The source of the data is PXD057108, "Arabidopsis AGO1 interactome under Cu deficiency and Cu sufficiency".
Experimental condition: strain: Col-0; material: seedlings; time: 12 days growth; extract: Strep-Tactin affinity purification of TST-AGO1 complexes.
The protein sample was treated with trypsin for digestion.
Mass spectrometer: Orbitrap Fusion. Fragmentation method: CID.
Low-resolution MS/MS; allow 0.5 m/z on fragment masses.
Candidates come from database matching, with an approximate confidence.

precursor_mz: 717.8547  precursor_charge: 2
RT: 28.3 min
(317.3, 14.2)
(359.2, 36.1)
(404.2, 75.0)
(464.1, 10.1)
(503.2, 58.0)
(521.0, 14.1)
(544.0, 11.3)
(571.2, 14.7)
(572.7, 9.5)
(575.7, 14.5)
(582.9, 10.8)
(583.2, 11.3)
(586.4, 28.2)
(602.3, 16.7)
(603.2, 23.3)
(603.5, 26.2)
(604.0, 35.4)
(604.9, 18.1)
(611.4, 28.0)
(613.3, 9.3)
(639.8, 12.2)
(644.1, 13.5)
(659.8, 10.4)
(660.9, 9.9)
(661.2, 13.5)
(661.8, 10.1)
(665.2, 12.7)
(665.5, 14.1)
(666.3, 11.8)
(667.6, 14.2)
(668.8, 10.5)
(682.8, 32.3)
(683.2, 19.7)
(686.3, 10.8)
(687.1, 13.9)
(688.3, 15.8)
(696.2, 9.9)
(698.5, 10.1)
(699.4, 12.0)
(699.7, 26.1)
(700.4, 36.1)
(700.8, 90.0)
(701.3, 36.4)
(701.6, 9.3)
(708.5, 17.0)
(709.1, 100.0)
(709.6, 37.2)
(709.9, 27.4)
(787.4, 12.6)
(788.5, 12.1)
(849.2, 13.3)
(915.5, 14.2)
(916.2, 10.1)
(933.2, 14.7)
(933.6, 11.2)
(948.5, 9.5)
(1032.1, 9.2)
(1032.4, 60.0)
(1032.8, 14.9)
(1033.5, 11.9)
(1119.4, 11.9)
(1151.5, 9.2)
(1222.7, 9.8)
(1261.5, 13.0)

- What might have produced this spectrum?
  NVANGDYDVKPSR (confidence 0.99)

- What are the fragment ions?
  359.2: y3, 571.2: b6, 575.7: y10²⁺, 586.4: y5, 611.4: y11²⁺, 701.3: y6, 709.1: parent-H2O²⁺, 849.2: b8, 948.5: b9

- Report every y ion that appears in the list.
  y3, y5, y6, y10 and y11.

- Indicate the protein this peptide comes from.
  Phosphoinositide phosphatase SAC4 (SAC4, Q7XZU1), residues 468 to 480; the same sequence is also encoded elsewhere (other genes: 2).

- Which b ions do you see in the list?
  b6, b8 and b9.